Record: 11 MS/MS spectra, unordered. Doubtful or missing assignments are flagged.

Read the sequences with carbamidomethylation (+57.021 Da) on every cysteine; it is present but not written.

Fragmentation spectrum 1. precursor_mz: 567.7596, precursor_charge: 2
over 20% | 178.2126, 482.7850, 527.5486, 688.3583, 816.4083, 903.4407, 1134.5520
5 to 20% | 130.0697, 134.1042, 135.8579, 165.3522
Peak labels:
* 903.4407 = y(8)
* 816.4083 = y(7)
* 688.3583 = y(6)
Proposed sequence: ACSQAAGWQR (good)

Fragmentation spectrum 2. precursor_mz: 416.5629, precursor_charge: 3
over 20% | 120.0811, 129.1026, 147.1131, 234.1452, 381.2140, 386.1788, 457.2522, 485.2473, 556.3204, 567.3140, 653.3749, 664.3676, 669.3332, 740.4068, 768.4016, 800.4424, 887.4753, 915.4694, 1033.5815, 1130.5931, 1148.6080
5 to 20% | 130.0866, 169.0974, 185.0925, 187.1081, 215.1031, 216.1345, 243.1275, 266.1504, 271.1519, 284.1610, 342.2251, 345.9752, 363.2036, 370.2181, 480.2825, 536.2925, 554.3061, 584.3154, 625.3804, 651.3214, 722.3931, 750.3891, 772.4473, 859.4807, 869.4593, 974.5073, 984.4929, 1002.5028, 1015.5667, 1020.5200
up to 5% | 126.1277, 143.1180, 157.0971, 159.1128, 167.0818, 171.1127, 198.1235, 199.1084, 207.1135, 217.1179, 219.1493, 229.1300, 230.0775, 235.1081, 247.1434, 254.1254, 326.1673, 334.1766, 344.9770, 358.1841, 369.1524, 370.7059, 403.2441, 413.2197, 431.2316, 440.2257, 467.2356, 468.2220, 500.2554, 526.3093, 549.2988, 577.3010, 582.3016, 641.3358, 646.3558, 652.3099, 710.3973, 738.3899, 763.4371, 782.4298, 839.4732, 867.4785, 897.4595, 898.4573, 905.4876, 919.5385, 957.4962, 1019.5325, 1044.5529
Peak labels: no ion series assigned
Proposed sequence: no reliable match

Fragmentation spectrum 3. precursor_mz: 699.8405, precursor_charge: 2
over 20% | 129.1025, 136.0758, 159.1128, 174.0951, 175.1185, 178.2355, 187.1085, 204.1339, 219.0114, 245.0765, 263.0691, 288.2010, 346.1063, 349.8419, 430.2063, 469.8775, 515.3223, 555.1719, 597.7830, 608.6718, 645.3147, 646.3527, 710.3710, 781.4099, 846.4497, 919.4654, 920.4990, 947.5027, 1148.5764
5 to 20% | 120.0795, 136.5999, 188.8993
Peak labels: no ion series assigned
Proposed sequence: unidentified

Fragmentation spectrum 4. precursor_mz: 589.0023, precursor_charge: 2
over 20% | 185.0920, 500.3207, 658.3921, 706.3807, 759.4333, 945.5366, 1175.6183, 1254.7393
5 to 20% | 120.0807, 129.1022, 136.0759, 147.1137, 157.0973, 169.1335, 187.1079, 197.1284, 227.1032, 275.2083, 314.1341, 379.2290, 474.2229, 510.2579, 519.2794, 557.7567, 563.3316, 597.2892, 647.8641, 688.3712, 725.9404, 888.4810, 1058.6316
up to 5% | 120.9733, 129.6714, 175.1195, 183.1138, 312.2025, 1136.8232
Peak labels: no ion series assigned
Proposed sequence: none found

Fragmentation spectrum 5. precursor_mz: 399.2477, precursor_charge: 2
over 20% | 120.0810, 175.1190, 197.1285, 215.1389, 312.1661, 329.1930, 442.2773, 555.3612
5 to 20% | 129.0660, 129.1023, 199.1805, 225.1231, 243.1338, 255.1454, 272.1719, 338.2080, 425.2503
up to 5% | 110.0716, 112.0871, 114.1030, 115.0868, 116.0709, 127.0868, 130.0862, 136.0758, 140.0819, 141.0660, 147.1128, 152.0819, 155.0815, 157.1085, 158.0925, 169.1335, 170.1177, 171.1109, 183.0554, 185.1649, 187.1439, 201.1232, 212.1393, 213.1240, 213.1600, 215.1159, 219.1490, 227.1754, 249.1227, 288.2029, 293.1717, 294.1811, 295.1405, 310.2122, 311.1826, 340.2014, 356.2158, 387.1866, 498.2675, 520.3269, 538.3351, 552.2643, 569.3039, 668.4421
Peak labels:
* 329.1930 = y(3)
* 215.1389 = a(2)
* 555.3612 = y(5)
* 442.2773 = y(4)
* 312.1661 = y(3)-17
* 175.1190 = y(1)
* 199.1805 = internal IL-28
* 243.1338 = b(2)
* 255.1454 = y(2)-17
* 272.1719 = y(2)
* 425.2503 = y(4)-17
* 225.1231 = b(2)-18
* 338.2080 = b(3)-18
* 227.1754 = internal IL
* 158.0925 = y(1)-17
* 155.0815 = internal GP
* 538.3351 = y(5)-17
* 127.0868 = internal GP-28
* 311.1826 = y(3)-18
* 112.0871 = R-17 immonium
* 668.4421 = y(6)
* 356.2158 = b(3)
* 157.1085 = y(1)-18
* 171.1109 = internal IG
Proposed sequence: EILIGPR (good); else ELLLGPR (speculative)
The sequence fits with Ile and with Leu.

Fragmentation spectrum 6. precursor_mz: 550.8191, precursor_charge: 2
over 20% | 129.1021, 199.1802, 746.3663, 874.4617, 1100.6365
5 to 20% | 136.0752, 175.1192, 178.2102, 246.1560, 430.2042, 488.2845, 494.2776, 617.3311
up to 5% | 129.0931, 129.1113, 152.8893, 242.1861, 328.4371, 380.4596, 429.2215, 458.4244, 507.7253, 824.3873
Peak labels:
* 874.4617 = y(7)
* 746.3663 = y(6)
* 1100.6365 = prec
* 199.1802 = a(2)
* 246.1560 = y(2)
* 494.2776 = y(8)^2
* 617.3311 = y(5)
* 175.1192 = y(1)
* 488.2845 = y(4)
* 429.2215 = y(7)-17^2
* 242.1861 = internal LK
Proposed sequence: ILKEELEAR (firm)

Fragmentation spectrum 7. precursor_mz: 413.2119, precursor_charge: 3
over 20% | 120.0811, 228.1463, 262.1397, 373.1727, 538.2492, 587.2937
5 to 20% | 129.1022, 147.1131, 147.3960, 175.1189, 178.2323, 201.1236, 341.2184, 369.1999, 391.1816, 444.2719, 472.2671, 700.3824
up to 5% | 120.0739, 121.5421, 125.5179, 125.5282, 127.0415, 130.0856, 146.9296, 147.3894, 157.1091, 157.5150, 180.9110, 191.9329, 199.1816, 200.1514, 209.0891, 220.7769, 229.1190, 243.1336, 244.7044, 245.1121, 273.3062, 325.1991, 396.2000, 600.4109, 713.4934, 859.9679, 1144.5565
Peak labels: no ion series assigned
Proposed sequence: no confident match

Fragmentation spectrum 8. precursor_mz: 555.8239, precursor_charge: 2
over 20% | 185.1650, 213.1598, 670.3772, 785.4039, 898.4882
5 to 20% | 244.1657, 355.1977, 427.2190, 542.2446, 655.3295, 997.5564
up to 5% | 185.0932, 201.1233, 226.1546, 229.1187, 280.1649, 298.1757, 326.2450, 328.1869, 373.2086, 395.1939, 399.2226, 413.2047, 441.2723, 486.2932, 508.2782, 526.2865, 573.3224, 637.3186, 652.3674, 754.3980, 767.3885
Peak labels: no ion series assigned
Proposed sequence: none found

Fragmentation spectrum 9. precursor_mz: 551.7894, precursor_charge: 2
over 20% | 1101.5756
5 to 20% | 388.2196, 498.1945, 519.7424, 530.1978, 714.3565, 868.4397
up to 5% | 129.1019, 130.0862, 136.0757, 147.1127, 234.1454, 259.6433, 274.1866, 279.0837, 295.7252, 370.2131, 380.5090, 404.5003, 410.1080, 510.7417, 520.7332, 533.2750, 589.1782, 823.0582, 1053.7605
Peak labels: no ion series assigned
Proposed sequence: unknown

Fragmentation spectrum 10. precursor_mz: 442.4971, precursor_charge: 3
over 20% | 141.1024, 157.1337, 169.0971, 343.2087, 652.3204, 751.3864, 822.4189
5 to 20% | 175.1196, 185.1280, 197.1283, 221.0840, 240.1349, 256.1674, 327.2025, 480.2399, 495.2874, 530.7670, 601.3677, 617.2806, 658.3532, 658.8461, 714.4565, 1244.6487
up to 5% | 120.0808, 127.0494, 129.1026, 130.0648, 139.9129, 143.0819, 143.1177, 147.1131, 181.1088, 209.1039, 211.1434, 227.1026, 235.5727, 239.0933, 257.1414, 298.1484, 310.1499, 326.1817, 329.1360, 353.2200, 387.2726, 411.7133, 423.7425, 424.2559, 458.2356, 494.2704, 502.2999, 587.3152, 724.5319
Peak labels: no ion series assigned
Proposed sequence: no reliable match

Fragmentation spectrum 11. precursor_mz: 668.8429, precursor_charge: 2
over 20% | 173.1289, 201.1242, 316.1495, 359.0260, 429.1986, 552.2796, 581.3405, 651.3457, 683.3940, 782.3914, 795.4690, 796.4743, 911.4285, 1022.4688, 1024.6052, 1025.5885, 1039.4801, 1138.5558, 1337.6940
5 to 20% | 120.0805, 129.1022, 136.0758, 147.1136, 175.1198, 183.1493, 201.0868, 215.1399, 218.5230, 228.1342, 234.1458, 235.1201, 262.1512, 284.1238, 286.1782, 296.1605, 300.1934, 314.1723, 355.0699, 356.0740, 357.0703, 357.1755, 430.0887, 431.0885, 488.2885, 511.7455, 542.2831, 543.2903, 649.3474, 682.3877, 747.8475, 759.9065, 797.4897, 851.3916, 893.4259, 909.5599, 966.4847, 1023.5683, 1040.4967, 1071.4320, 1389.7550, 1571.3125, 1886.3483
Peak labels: no ion series assigned
Proposed sequence: unknown

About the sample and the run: Organisms in this study: Spodoptera frugiperda and Trichoplusia ni. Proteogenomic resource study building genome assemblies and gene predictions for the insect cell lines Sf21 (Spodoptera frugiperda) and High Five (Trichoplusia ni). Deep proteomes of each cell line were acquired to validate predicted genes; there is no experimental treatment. Proteolysis: trypsin. These are deconvoluted peaks, so an ion of higher charge, the precursor included, can appear at its 1+ m/z.